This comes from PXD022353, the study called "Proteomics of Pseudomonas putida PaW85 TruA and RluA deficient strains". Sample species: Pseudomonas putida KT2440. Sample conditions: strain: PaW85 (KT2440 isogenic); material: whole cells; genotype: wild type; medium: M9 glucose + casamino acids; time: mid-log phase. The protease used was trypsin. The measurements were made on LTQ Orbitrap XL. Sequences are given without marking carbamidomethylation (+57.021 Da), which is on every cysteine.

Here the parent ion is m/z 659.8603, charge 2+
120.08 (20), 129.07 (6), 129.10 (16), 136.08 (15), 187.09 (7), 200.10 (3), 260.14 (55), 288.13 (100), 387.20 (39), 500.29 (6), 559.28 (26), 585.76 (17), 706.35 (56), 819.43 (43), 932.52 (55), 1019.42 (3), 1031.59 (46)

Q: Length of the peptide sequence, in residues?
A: The peptide is 11 residues long.

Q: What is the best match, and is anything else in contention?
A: TWVLIFPEGTR
Probability correct: 99%

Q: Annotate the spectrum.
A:
m/z 288.13: b2+
m/z 706.35: y6+
m/z 932.52: y8+
m/z 260.14: a2+
m/z 1031.59: y9+
m/z 819.43: y7+
m/z 387.20: b3+
m/z 559.28: y5+
m/z 120.08: imm(F)
m/z 500.29: b4+

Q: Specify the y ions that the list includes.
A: y5, y6, y7, y8 and y9.

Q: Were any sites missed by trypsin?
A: None.

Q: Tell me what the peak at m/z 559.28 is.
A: That peak, m/z 559.28, is y5+: the last 5 residues (PEGTR), charge 1+.

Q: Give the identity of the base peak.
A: The signal at m/z 288.13 corresponds to b2+, namely the first 2 residues (TW), charge 1+.